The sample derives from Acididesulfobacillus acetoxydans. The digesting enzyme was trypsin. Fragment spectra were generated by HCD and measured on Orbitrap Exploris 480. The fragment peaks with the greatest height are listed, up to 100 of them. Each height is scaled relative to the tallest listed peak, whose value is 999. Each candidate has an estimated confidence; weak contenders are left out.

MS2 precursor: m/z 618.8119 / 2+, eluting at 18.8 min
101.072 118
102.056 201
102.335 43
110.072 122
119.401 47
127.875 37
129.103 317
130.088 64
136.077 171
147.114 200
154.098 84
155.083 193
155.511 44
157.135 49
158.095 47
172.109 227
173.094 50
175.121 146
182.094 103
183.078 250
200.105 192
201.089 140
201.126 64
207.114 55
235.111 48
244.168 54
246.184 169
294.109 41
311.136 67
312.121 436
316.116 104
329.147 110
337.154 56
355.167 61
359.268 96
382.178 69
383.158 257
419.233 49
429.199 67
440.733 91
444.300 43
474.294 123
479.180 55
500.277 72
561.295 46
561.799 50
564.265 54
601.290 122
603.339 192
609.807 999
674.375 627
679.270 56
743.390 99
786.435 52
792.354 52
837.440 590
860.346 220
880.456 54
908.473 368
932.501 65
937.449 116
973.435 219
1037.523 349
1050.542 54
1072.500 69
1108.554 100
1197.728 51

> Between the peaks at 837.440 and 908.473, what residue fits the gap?
The gap comes to 71.033. The residue that fits is alanine (A), residue mass 71.037.

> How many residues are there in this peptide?
Residues: 11.

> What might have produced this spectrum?
QAEAYAEDIVK (99%)

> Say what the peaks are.
a1 = 101.072, imm(E) = 102.056, y1-H2O = 129.103, y1-NH3 = 130.088, imm(Y) = 136.077, y1 = 147.114, a2 = 172.109, int. AE-CO = 173.094, b2-H2O = 182.094, b2-NH3 = 183.078, b2 = 200.105, int. AE = 201.089, int. AY-CO = 207.114, int. AY = 235.111, y2 = 246.184, b3-H2O = 311.136, b3-NH3 = 312.121, int. AED = 316.116, b3 = 329.147, y3 = 359.268, b4-H2O = 382.178, b4-NH3 = 383.158, int. AEDI = 429.199, y4 = 474.294, int. YAED = 479.180, y5 = 603.339, p-H2O^2+ = 609.807, y6 = 674.375, y7 = 837.440, b8-H2O = 860.346, y8 = 908.473, b9-H2O = 973.435, y9 = 1037.523, b10-H2O = 1072.500, y10 = 1108.554

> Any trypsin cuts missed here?
No missed sites.

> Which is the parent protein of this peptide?
Archaeal/vacuolar-type H+-ATPase subunit H (DEACI_0853, A0A8S0W506), residues 96 to 106.